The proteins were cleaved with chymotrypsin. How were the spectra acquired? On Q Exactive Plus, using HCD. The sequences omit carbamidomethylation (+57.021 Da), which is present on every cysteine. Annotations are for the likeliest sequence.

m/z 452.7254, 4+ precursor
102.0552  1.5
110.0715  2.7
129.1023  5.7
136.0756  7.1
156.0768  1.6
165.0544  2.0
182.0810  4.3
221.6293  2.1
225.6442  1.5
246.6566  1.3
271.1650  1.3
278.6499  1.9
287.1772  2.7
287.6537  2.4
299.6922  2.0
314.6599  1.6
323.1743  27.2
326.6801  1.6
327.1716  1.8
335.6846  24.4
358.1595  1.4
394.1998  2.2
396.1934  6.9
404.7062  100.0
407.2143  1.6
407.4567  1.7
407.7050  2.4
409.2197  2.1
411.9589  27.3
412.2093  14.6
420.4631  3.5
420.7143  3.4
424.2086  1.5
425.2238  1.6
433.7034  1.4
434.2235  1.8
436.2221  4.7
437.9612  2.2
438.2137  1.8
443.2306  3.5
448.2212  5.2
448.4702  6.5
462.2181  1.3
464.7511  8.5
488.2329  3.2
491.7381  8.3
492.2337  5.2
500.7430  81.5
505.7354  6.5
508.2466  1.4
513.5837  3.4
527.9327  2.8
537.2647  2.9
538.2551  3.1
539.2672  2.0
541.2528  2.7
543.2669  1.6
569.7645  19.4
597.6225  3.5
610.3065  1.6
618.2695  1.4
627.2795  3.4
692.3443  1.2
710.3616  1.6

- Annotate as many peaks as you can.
  y1 +Y = 182.0810 | y3 +RA = 409.2197 | y4 +E = 538.2551 | y6²⁺ +NR = 404.7062 | y7²⁺ +D = 462.2181 | y8²⁺ +S = 505.7354 | y9²⁺ +A = 541.2528 | y10²⁺ +G = 569.7645 | y11²⁺ +D = 627.2795 | y13³⁺ +RL = 508.2466 | y14⁴⁺ +R = 420.4631 | b3²⁺ +ERR = 221.6293 | b5²⁺ +LD = 335.6846 | b8²⁺ +GAS = 443.2306 | b9²⁺ +D = 500.7430 | b11³⁺ +NR = 424.2086 | y6-NH3²⁺ = 396.1934 | y11-H2O²⁺ = 618.2695 | b3-NH3 = 425.2238 | b5-H2O²⁺ = 326.6801 | b5-NH3²⁺ = 327.1716 | b6-NH3 = 710.3616 | b8-H2O²⁺ = 434.2235 | b9-H2O²⁺ = 491.7381 | b9-NH3²⁺ = 492.2337 | a1 = 102.0552 | parent-H2O⁴⁺ = 448.2212 | parent-NH3⁴⁺ = 448.4702 | immonium Y = 136.0756 | y14⁴⁺ 13C = 420.7143

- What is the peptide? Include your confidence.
  ERRLDGASDNRERAY, high, 99%